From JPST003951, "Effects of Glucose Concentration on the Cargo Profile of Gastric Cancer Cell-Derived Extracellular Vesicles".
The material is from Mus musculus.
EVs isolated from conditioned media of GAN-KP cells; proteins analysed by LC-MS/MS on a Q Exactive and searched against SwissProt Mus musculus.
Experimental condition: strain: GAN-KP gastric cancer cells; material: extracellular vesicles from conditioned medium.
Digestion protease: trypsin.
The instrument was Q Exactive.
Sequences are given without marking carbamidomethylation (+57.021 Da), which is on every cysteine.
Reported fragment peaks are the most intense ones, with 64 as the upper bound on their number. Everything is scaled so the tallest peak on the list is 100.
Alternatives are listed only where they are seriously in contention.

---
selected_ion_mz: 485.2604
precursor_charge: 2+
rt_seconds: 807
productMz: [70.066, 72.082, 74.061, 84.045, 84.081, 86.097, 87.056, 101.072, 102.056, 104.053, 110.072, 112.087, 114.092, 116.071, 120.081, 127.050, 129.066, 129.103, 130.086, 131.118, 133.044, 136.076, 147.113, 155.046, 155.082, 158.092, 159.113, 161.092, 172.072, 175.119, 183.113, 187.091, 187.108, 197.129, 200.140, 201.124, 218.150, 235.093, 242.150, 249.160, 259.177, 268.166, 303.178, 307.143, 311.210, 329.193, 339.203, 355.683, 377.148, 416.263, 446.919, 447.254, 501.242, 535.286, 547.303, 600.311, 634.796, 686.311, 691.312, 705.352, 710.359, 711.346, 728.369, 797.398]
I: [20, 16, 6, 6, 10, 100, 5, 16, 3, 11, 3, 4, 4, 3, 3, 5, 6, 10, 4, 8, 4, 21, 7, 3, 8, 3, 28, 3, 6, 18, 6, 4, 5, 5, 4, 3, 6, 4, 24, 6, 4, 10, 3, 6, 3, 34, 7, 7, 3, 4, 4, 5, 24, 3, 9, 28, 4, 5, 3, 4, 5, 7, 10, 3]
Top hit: GALQVGDGPR, probability 0.99
Chemical formula: C40H68N14O14
Error: +2.4 ppm
Matched intensity: 56%
Backbone bonds with an ion: 6 of 9
Neutral mass: 968.506 Da
Stretches of unproven order: G1-A2, G6-D7, G8-P9
Peak labels: 70.066 = imm P; 72.082 = imm V; 84.045 = imm Q-NH3; 86.097 = imm L/I; 101.072 = a(2); 112.087 = imm R-NH3; 129.066 = b(2); 155.082 = int(GP); 158.092 = y(1)-NH3; 175.119 = y(1); 242.150 = b(3); 329.193 = y(3); 355.683 = y(7)-H2O++; 501.242 = y(5); 600.311 = y(6); 710.359 = y(7)-H2O; 711.346 = y(7)-NH3; 728.369 = y(7)